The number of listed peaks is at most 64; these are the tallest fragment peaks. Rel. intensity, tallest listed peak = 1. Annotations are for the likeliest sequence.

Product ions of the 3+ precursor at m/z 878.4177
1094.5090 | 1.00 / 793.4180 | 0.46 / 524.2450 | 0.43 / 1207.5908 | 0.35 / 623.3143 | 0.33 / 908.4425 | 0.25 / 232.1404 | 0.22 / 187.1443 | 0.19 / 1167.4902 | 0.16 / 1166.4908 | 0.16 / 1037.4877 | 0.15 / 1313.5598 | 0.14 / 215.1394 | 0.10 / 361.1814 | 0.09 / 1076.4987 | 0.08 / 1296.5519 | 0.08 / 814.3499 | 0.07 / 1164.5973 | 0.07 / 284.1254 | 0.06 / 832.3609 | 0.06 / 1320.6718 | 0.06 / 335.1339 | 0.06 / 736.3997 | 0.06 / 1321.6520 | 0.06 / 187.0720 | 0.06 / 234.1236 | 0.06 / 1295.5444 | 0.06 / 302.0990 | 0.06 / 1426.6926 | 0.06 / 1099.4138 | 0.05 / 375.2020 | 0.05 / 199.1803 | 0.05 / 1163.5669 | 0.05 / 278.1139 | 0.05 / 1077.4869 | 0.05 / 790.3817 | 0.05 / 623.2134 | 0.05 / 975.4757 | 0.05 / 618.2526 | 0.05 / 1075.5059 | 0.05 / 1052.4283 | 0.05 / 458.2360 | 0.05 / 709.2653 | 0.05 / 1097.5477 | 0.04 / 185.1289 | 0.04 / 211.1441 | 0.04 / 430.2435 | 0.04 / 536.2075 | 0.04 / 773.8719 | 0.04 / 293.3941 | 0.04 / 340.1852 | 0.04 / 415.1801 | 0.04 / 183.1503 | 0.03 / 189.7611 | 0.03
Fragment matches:
- 232.1404: y2 +GR
- 361.1814: y3 +E
- 524.2450: y4 +Y
- 623.3143: y5 +V
- 736.3997: y6 +L
- 793.4180: y7 +G
- 908.4425: y8 +D
- 1037.4877: y9 +E
- 1094.5090: y10 +G
- 1207.5908: y11 +I
- 1320.6718: y12 +L
- 215.1394: b2 +TL
- 458.2360: b4 +GW
- 832.3609: b7 +C[Carbamidomethyl]DV
- 1166.4908: b10 +GYN
- 1313.5598: b11 +F
- 1076.4987: y10-H2O
- 1077.4869: y10-NH3
- 814.3499: b7-H2O
- 1295.5444: b11-H2O
- 187.1443: a2
- 430.2435: a4
- 187.0720: internal GE
- 278.1139: internal YN
- 302.0990: internal GED
- 335.1339: internal GYN
- 375.2020: internal NFL
- 415.1801: internal IGED
- 1167.4902: b10+i
- 1296.5519: b11-H2O+i
Candidates: {"TLGWC[Carbamidomethyl]DVGYNFLIGEDGLVYEGR": 0.99}
Modified residues: carbamidomethylation on C5
Calculated mass: 2632.2268 Da
Share of listed intensity explained: 81%
Bonds covered: 15 of 22
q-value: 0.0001
Taxon: Homo sapiens
Order not shown by the fragments: T1-L2, G3-W4, C5-V7, G8-N10, G22-R23

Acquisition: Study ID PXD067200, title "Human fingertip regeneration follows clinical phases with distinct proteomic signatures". Derived from Homo sapiens. Enzymatic digestion was performed using trypsin. What were the spectra measured on? Q Exactive HF.